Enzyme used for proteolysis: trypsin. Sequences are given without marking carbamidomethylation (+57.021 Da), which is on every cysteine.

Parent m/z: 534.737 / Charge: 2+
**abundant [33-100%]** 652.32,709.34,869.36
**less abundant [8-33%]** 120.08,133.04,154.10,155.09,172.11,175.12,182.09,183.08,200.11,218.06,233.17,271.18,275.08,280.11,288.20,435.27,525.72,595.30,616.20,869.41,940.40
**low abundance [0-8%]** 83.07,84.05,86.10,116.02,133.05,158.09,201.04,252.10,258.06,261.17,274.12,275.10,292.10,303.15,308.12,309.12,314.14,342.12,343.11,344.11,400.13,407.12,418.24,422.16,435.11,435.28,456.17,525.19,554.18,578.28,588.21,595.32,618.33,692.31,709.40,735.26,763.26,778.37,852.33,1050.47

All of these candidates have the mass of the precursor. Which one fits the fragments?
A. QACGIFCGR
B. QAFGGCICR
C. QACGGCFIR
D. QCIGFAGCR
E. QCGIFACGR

Best fit: C

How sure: 0.99
Peak annotations: y1-NH3 = 158.09, a2 = 172.11, y1 = 175.12, b2-H2O = 182.09, b2-NH3 = 183.08, b2 = 200.11, y2-NH3 = 271.18, internal-CGG = 275.08, y2 = 288.20, b3-H2O = 342.12, b4-NH3 = 400.13, y3-NH3 = 418.24, internal-CGGC = 435.11, y3 = 435.27, b5-H2O = 456.17, parent-H2O++ = 525.72, y4-NH3 = 578.28, y4 = 595.30, b6-H2O = 616.20, y5 = 652.32, y6-NH3 = 692.31, y6 = 709.34, b7-H2O = 763.26, y7-NH3 = 852.33, y7 = 869.36, y8 = 940.40